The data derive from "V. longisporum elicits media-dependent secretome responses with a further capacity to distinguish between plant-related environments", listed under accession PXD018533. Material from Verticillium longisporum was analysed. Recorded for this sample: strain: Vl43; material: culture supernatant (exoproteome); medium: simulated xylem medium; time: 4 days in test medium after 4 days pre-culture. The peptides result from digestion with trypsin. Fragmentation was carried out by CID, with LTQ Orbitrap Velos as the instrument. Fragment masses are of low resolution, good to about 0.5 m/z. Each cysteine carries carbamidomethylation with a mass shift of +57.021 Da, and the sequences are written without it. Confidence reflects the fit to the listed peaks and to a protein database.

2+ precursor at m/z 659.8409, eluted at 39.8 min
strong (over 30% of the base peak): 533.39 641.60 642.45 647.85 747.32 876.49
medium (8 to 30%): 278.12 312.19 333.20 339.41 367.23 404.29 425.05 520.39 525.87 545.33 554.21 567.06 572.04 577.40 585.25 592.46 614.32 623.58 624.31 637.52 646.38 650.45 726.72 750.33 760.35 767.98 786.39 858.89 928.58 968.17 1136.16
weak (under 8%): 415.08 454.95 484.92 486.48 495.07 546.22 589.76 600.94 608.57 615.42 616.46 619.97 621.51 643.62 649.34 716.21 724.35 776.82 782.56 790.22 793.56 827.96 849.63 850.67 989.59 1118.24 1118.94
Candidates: {"EAELETLEASVK": "99%"}
Elemental formula: C56H95N13O23; Calculated mass: 1317.6664 Da; Intensity explained: 21%; Residues the ladder does not order: E1-E3, S10-K12
Ions assigned:
y3 333.20
y4 404.29
y5 533.39
y6 646.38
y7 747.32
y8 876.49
y9 989.59
b7 786.39
b3-H2O 312.19
b5-H2O 554.21